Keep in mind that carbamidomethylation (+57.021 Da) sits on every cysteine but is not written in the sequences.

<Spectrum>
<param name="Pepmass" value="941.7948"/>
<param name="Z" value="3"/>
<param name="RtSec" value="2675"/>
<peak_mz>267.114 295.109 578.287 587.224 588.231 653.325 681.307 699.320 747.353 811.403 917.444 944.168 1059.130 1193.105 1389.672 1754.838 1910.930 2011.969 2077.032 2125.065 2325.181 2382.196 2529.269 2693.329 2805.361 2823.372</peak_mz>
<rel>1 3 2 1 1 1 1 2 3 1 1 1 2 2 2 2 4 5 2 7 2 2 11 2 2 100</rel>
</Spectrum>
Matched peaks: 747.35 -> y7, 917.44 -> y9, 578.29 -> y11++, 1389.67 -> y13, 1754.84 -> y16, 1910.93 -> y18, 2011.97 -> y19, 2125.07 -> y20, 2325.18 -> y22, 2382.20 -> y23, 2529.27 -> y24, 295.11 -> b2, 699.32 -> b6, 2077.03 -> b19, 811.40 -> y15-H2O++, 681.31 -> b6-H2O, 267.11 -> a2, 2823.37 -> p
Plausible peptides:
* MYFGSLLTGVDHLPHTHGLPGNTCAK [0.90]
Modified residues: only the fixed ones
Molecular formula: C125H191N35O36S2
Calculated mass: 2822.3632 Da
Mass error: -0.2 ppm
Intensity explained: 92%
Bond coverage: 11 of 25
Observed mass: 2822.363 Da
Residues whose order the peaks leave open: M1-Y2, S5-L6, G9-V10, D11-L13, P14-H15, T16-H17, G18-L19, P20-K26

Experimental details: The sample was prepared from Caulobacter vibrioides NA1000. Sample conditions: strain: NA1000; material: whole cells. The peptides result from digestion with trypsin. Spectrometer: timsTOF Pro.